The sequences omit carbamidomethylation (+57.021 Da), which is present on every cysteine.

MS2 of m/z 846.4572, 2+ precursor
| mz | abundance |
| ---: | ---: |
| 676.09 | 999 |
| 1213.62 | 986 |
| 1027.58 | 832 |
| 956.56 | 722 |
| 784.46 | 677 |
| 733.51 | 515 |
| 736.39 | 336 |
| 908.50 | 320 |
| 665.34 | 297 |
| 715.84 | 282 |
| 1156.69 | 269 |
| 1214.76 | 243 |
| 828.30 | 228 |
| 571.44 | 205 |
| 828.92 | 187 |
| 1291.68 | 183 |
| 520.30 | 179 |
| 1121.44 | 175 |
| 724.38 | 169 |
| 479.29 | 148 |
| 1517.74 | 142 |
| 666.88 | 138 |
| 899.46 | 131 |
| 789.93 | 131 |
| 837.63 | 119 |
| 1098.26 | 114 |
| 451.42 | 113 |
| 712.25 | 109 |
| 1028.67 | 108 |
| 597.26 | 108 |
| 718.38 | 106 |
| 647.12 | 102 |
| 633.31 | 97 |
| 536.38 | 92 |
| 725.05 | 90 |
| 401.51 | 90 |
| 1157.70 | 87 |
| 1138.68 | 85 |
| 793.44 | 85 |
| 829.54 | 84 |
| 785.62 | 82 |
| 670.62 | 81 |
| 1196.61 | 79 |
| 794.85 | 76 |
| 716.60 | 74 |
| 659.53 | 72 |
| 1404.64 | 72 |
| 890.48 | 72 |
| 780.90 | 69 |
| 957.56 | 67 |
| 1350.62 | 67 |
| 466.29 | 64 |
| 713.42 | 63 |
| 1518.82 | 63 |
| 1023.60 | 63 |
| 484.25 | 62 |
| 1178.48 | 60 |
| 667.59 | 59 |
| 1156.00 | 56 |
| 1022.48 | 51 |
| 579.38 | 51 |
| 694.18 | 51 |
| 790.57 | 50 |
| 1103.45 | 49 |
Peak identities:
b4+	479.29
b5+	536.38
y5+	571.44
b6+	665.34
y13-H2O++	666.88
y6+	670.62
y13++	676.09
b7-H2O+	718.38
y14-H2O++	724.38
y14++	733.51
b7+	736.39
y15-H2O++	780.90
y7+	784.46
y7+ isotope	785.62
y15++	789.93
b8+	793.44
precursor-H2O++	837.63
b9-H2O+	890.48
y8+	899.46
b9+	908.50
y9+	956.56
y9+ isotope	957.56
b10+	1022.48
y10+	1027.58
y10+ isotope	1028.67
b11-H2O+	1103.45
b11+	1121.44
y11-H2O+	1138.68
y11+	1156.69
y11+ isotope	1157.70
b12+	1178.48
y12-NH3+	1196.61
y12+	1213.62
y12+ isotope	1214.76
b13+	1291.68
y13+	1350.62
b14+	1404.64
b15+	1517.74
b15+ isotope	1518.82
Candidate: ILDHGEAGDNVGLLLR - 99%
PTMs: none | Elemental formula: C73H122N22O24 | Theoretical neutral mass: 1690.9002 Da | Protein: Elongation factor Tu (Os03g0851100, A3APT4) | Location: 324-339 | Taxon: Oryza sativa | Order not shown by the fragments: none

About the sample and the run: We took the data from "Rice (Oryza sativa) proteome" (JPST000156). organism=Oryza sativa. Recorded for this sample: material: undifferentiated cultured cells; extract: tryptic digest. Peptides were produced with trypsin as the protease. Mass spectrometer: LTQ Orbitrap. MS2 resolution: low (0.5 m/z tolerance).